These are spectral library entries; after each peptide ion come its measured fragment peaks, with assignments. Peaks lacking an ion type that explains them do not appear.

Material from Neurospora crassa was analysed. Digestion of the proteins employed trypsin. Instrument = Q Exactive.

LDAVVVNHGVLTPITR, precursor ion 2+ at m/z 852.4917
110.07=50 "H immonium"
143.12=11 "int AV-CO"
171.11=12 "int AV"
171.15=6 "int VV-CO"
175.12=35 "y1+"
195.09=10 "int HG"
197.13=6 "int LT-H2O"
199.14=11 "int VV"
201.12=10 "a2+"
215.14=13 "int LT"
229.12=49 "b2+"
270.18=12 "int AVV"
286.14=32 "int DAV"
300.16=100 "b3+"
371.23=41 "a4+"
372.23=5 "y3-NH3+"
385.21=31 "int DAVV"
399.22=62 "b4+"
408.20=5 "int VNHG"
469.28=6 "y4-NH3+"
470.30=5 "a5+"
486.30=38 "y4+"
497.30=19 "y9++"
498.30=20 "b5+"
554.32=5 "y10++"
587.35=25 "y5+"
653.39=6 "y12++"
700.44=40 "y6+"
799.50=15 "y7+"
856.53=87 "y8+"
993.58=56 "y9+"
1090.60=6 "y10-NH3+"
1107.63=70 "y10+"
1206.70=45 "y11+"
1305.77=27 "y12+"
Confidence: high

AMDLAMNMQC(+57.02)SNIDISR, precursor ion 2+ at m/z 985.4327
104.05=16 "M immonium"
158.09=9 "y1-NH3+"
175.09=37 "a2+"
175.12=43 "y1+"
185.13=11 "int LA"
201.12=24 "int IS"
203.09=41 "b2+"
229.12=24 "int DL"
246.09=14 "int MN"
247.07=21 "int MD"
262.15=36 "y2+"
300.15=42 "int DLA"
316.15=11 "int DIS"
317.13=11 "int AMN"
318.11=100 "b3+"
360.16=13 "int MDL"
375.23=57 "y3+"
403.20=20 "a4+"
431.20=19 "b4+"
474.23=9 "a5+"
490.26=36 "y4+"
502.23=16 "b5+"
603.34=11 "y5+"
717.39=12 "y6+"
804.42=27 "y7+"
964.46=44 "y8+"
1075.48=22 "y9-NH3+"
1092.51=29 "y9+"
1223.55=24 "y10+"
1337.59=33 "y11+"
1468.64=23 "y12+"
Confidence: high

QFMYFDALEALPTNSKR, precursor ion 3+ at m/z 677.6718
101.07=4 "a1+"
102.06=12 "E immonium"
104.05=20 "M immonium"
120.08=31 "F immonium"
136.08=35 "Y immonium"
157.13=8 "int AL-CO"
175.12=22 "y1+"
185.13=6 "int AL"
187.07=4 "int DA"
215.14=5 "int LE-CO"
235.11=12 "int FD-CO"
243.13=9 "int LE"
248.14=13 "a2+"
258.12=4 "b2-H2O+"
263.10=12 "int FD"
267.12=7 "int MY-CO"
276.13=6 "b2+"
283.14=6 "int YF-CO"
295.11=3 "int MY"
300.16=6 "int DAL"
311.14=3 "int YF"
334.14=8 "int FDA"
351.70=10 "y6++"
389.17=4 "b3-H2O+"
390.15=10 "b3-NH3+"
390.24=3 "y3+"
407.17=4 "b3+"
426.17=8 "int YFD"
429.20=4 "int DALE"
487.26=4 "y4-NH3+"
504.29=5 "y4+"
528.28=4 "int PTNSK"
552.23=4 "b4-H2O+"
605.34=10 "y5+"
684.38=6 "y6-H2O+"
685.37=10 "y6-NH3+"
702.39=100 "y6+"
814.32=13 "b6-H2O+"
815.47=16 "y7+"
885.36=13 "b7-H2O+"
886.51=20 "y8+"
903.37=6 "b7+"
998.45=4 "b8-H2O+"
1015.55=16 "y9+"
1128.63=4 "y10+"
Confidence: high

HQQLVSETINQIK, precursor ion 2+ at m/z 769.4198
101.07=14 "Q immonium"
102.06=18 "E immonium"
110.07=100 "H immonium"
129.10=33 "y1-H2O+"
130.09=21 "y1-NH3+"
147.11=42 "y1+"
185.16=15 "int LV-CO"
199.07=8 "int SE-H2O"
213.16=5 "int LV"
217.08=9 "int SE"
248.11=12 "b2-H2O+"
249.10=53 "b2-NH3+"
257.12=9 "int QQ"
260.20=20 "y2+"
266.12=66 "b2+"
356.19=10 "int INQ"
370.24=8 "y3-H2O+"
371.23=10 "y3-NH3+"
376.17=31 "b3-H2O+"
388.25=10 "y3+"
394.18=12 "b3+"
485.27=15 "y4-NH3+"
502.30=24 "y4+"
507.27=25 "b4+"
606.34=26 "b5+"
716.43=12 "y6+"
822.41=16 "b7+"
905.45=18 "b8-H2O+"
923.47=23 "b8+"
932.50=31 "y8+"
1031.58=16 "y9+"
1144.66=15 "y10+"
1255.68=10 "y11-NH3+"
1272.71=5 "y11+"
Confidence: high